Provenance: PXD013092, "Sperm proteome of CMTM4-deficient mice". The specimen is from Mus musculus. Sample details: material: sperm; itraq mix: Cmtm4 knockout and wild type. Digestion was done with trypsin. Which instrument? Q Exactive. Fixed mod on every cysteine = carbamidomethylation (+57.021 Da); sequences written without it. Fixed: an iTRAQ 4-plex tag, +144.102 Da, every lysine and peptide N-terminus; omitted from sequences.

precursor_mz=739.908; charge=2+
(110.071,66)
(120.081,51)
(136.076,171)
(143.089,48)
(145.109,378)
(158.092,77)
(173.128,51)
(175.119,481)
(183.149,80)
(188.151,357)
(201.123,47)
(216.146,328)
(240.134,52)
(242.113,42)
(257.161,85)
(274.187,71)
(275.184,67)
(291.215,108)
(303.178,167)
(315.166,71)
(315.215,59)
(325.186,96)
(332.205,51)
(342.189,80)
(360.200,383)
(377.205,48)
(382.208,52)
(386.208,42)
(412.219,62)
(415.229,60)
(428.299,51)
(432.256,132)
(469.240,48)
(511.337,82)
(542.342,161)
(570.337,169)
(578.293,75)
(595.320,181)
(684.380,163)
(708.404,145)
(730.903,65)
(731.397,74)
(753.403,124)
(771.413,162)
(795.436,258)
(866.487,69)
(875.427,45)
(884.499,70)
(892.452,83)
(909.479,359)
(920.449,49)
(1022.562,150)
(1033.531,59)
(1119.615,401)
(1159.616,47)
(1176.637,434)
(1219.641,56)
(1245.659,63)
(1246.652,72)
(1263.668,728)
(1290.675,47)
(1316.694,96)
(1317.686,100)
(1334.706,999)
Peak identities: 136.076 Y immonium, 145.109 whole tag, 158.092 y1-NH3, 173.128 int SL-CO, 175.119 y1, 188.151 a1, 201.123 int SL, 216.146 b1, 242.113 int SGP, 257.161 y2-NH3, 274.187 y2, 275.184 a2, 303.178 b2, 315.166 int LNS, 325.186 int PLN, 332.205 a3, 342.189 b3-H2O, 360.200 b3, 382.208 int GPLN, 412.219 int PLNS, 415.229 y4-NH3, 432.256 y4, 542.342 a5, 570.337 b5, 578.293 y5-NH3, 595.320 y5, 684.380 b6, 708.404 y6, 730.903 p-H2O++, 731.397 p-NH3++, 753.403 b7-H2O, 771.413 b7, 795.436 y7, 866.487 b8-H2O, 884.499 b8, 892.452 y8-NH3, 909.479 y8, 1022.562 y9, 1119.615 y10, 1159.616 y11-NH3, 1176.637 y11, 1245.659 y12-H2O, 1246.652 y12-NH3, 1263.668 y12
ID: ASGPLNSLYGTVR (prob. 99%)
Modified residues: only the fixed ones
Formula: C62[13C]3H107N18[15N]O20
Matched intensity: 77%
Bonds covered: 11 of 12
Species: Mus musculus
Residues whose order the peaks leave open: G10-T11